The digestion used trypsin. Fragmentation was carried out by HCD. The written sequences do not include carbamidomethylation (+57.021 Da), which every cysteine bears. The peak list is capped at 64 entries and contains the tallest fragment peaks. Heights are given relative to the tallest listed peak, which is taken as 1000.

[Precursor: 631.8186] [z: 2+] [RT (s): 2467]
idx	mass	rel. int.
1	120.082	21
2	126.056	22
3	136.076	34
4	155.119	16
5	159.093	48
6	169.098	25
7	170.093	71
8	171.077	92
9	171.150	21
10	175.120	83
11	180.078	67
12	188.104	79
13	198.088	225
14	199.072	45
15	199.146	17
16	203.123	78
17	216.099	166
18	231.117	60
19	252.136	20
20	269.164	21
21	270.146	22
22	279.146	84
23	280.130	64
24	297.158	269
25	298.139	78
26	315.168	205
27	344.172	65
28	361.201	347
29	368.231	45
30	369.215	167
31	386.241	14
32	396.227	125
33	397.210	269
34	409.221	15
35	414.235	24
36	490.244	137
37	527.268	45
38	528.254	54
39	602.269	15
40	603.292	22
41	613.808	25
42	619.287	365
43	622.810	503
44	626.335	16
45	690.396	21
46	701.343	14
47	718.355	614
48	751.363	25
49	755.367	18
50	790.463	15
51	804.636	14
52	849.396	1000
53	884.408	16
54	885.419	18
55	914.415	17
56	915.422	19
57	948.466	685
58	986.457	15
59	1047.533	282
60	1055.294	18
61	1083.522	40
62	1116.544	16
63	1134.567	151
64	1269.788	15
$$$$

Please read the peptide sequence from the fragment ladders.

The precursor m/z of 631.8186 at charge 2+ translates to a neutral mass of 1261.623 Da.

The y ions, taken from the C-terminus, build up from water plus a proton (19.018):
y1 175.120: +156.102 = R
y2 361.201: +186.081 = W
y3 490.244: +129.043 = E
y4 619.287: +129.043 = E
y5 718.355: +99.068 = V
y6 849.396: +131.041 = M
y7 948.466: +99.070 = V
y8 1047.533: +99.067 = V
y9 1134.567: +87.034 = S
From the last y ion to the intact peptide (MH+): 128.06 = Q

b ladder, starting at 1.007 for a proton, read from the N-terminus:
b2 216.099: +215.092 = tentatively N + T, or Q + S, order unknown
b3 315.168: +99.069 = V
b4 414.235: +99.067 = V

For the matched peptide, QSVVMVEEWR, the calculated mass is 1261.613 Da.

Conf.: 99%
Peak labels:
  159.093 immonium W
  171.150 int. VV-CO
  175.120 y1
  188.104 a2
  198.088 b2-H2O
  199.072 b2-NH3
  199.146 int. VV
  203.123 int. VM-CO
  216.099 b2
  231.117 int. VM
  297.158 b3-H2O
  298.139 b3-NH3
  315.168 b3
  344.172 y2-NH3
  361.201 y2
  386.241 a4
  396.227 b4-H2O
  397.210 b4-NH3
  414.235 b4
  490.244 y3
  527.268 b5-H2O
  528.254 b5-NH3
  619.287 y4
  622.810 prec-H2O^2
  626.335 b6-H2O
  718.355 y5
  849.396 y6
  948.466 y7
  1047.533 y8
  1134.567 y9